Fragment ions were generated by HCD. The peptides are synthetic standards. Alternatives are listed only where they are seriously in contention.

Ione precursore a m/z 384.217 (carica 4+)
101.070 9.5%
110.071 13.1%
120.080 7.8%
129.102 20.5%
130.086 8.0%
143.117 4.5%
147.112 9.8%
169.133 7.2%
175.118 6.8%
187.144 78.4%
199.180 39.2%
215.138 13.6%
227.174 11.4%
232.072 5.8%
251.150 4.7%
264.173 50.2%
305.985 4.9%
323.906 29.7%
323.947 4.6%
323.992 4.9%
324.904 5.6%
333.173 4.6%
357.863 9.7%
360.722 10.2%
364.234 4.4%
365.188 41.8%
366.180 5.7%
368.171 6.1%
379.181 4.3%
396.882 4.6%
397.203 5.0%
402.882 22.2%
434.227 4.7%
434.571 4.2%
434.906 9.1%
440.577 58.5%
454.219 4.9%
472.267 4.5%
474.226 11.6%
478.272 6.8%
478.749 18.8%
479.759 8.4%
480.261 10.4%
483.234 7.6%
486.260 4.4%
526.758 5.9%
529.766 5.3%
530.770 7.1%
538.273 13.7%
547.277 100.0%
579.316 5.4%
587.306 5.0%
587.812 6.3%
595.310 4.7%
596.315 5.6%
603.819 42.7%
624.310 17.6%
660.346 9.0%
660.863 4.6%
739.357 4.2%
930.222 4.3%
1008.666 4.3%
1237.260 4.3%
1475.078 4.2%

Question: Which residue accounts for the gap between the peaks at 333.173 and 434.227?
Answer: The peaks are 101.054 apart, matching threonine (T) with residue mass 101.048.

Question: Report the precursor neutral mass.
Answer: A neutral mass of 1532.839 Da follows from (m/z − 1.00728) × 4.

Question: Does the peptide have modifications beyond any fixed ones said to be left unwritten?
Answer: No, none.

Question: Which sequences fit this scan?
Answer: TLIIHQRTHTGEK [99%]

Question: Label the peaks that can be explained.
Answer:
101.070,imm Q
110.071,imm H
129.102,y1-H2O
130.086,y1-NH3
147.112,y1
187.144,a2
199.180,int LI-CO
215.138,b2
227.174,int LI
251.150,int IH
333.173,y3
364.234,int IIH
365.188,y9 3+
402.882,y10 3+
434.227,y4
440.577,y11 3+
478.272,y12 3+
478.749,y8 2+
538.273,y9-H2O 2+
547.277,y9 2+
595.310,y10-NH3 2+
603.819,y10 2+

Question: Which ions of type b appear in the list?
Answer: b2.

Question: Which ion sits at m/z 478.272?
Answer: m/z: 478.272 | Ion: y12 3+ | Description: the last 12 residues (LIIHQRTHTGEK), charge 3+